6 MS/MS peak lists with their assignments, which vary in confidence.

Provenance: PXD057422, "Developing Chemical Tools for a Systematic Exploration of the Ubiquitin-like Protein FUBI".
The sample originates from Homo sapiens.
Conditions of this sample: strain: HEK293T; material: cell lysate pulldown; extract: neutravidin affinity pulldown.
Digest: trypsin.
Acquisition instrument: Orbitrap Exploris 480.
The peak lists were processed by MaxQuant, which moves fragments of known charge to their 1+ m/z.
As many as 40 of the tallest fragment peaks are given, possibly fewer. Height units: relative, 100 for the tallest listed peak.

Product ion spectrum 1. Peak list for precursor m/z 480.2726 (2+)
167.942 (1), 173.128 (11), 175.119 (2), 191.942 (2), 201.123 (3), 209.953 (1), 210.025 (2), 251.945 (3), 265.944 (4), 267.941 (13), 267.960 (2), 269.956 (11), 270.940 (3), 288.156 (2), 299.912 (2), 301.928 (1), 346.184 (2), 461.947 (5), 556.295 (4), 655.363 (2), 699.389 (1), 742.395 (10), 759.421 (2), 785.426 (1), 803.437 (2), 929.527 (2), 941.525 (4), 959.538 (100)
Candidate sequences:
  SISVARGGGR | fairly high
Marked peaks:
173.128  a2+
175.119  y1+
201.123  b2+
288.156  b3+
346.184  y4+
556.295  y6-NH3+
655.363  y7-NH3+
742.395  y8-NH3+
759.421  y8+
785.426  b9+
959.538  prec+

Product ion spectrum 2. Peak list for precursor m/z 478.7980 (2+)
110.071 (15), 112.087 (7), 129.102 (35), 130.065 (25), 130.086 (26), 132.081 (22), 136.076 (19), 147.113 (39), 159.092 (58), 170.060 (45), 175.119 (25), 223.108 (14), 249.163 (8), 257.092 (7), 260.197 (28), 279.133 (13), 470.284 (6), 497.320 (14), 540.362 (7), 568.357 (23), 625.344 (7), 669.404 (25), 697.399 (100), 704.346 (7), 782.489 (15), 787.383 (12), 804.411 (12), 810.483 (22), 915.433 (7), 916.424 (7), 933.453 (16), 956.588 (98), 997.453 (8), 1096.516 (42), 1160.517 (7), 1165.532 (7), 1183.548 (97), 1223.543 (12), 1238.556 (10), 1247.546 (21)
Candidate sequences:
  RVLQAELK | fairly high
Marked peaks:
112.087  immonium R-NH3
129.102  y1-H2O+
130.086  y1-NH3+
147.113  y1+
249.163  b4++
260.197  y2+
470.284  prec-NH3++
497.320  b4+
540.362  a5+
568.357  b5+
669.404  a6+
697.399  b6+
782.489  a7+
810.483  b7+
956.588  prec+

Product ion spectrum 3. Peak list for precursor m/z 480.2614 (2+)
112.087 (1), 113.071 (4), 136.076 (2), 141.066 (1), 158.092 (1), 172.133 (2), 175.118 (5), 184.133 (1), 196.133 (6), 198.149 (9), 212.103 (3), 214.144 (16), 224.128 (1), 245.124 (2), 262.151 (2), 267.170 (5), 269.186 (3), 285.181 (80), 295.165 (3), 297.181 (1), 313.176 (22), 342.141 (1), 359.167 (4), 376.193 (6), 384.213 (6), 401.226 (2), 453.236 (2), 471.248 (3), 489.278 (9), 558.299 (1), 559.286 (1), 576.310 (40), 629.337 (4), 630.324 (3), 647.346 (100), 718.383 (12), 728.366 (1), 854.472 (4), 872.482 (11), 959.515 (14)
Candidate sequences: unassigned

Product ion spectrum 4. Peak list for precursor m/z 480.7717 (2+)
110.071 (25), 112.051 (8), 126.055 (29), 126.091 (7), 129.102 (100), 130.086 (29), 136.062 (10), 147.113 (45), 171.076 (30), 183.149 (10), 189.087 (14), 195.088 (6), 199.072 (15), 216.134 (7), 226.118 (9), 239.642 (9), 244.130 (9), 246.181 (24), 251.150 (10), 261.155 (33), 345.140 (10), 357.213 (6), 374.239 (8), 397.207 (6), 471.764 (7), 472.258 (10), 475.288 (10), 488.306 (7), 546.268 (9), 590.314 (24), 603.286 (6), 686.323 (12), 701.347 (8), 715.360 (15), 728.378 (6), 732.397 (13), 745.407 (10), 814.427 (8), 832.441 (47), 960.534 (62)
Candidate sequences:
  KSQELEVK | high
Marked peaks:
129.102  y1-H2O+
130.086  y1-NH3+
147.113  y1+
216.134  b2+
246.181  y2+
345.140  internal SQE
357.213  y3-H2O+
471.764  prec-H2O++
472.258  prec-NH3++
488.306  y4+
715.360  b6+
728.378  y6-NH3+
745.407  y6+
814.427  b7+
832.441  y7+
960.534  prec+

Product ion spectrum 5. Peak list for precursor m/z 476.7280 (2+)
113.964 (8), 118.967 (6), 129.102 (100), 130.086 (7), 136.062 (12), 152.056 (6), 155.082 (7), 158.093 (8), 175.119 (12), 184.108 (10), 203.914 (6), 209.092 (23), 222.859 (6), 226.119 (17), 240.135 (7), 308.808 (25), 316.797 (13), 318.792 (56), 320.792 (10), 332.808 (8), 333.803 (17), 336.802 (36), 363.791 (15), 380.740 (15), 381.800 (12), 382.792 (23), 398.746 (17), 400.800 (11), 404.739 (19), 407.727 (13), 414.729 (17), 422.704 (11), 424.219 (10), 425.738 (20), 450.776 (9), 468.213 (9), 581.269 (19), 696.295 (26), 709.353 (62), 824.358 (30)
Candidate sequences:
  KQDGDSFR | high
Marked peaks:
158.093  y1-NH3+
175.119  y1+
240.135  b2-NH3+
468.213  prec-NH3++
581.269  y5+
696.295  y6+
824.358  y7+

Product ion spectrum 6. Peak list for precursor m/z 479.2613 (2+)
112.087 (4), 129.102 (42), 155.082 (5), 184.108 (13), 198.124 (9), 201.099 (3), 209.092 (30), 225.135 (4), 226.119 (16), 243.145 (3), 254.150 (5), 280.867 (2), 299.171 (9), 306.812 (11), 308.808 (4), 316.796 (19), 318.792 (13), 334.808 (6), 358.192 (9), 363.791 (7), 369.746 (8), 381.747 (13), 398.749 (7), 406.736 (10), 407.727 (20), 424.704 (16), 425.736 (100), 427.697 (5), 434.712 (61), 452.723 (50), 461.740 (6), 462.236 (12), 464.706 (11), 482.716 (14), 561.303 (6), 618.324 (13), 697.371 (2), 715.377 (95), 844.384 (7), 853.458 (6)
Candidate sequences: unidentified